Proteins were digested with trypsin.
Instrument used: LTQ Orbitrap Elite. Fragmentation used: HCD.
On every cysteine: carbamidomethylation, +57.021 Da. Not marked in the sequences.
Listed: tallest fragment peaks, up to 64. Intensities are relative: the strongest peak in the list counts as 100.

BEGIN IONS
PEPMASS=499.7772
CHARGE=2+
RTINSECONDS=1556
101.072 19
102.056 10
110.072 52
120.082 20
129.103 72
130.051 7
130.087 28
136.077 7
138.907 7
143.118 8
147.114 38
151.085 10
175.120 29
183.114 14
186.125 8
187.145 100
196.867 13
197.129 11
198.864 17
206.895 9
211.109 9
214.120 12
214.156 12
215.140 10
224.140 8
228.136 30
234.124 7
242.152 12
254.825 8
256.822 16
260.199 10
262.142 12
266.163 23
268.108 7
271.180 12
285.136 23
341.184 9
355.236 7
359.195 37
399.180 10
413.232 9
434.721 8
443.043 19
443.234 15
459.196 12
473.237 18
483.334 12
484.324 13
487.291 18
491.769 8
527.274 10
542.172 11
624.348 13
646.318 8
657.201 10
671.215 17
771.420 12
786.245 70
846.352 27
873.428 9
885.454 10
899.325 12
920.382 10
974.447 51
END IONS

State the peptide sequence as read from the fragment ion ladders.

The precursor, m/z 499.7772 with charge state 2+, has neutral mass 997.540 Da.

The y series goes from the C-terminus, and its starting value is water plus a proton (19.018):
y1 147.114: +128.096 = K
y2 262.142: +115.028 = D
y3 359.195: +97.053 = P
y4 487.291: +128.096 = K
y5 624.348: +137.057 = H
y6 771.420: +147.072 = F
Gap from the last y ion to MH+: 227.13 = tentatively A + R, or L/I + N, or Q + V, order unknown

That gives [227.13]FHKPDK; these steps do not settle the rest.

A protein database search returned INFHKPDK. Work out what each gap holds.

227.13 Da is IN, whose residues add up to 227.127.
The whole peptide comes to 997.535 Da, against 997.540 measured.

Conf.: high
Peak labels:
147.114  y1
262.142  y2
359.195  y3
487.291  y4
624.348  y5
771.420  y6
443.234  y7²⁺
228.136  b2
129.103  y1-H2O
130.087  y1-NH3
341.184  y3-H2O
434.721  y7-NH3²⁺
211.109  b2-NH3
399.180  internal-NFH
413.232  internal-FHK
527.274  internal-NFHK
110.072  imm(H)
120.082  imm(F)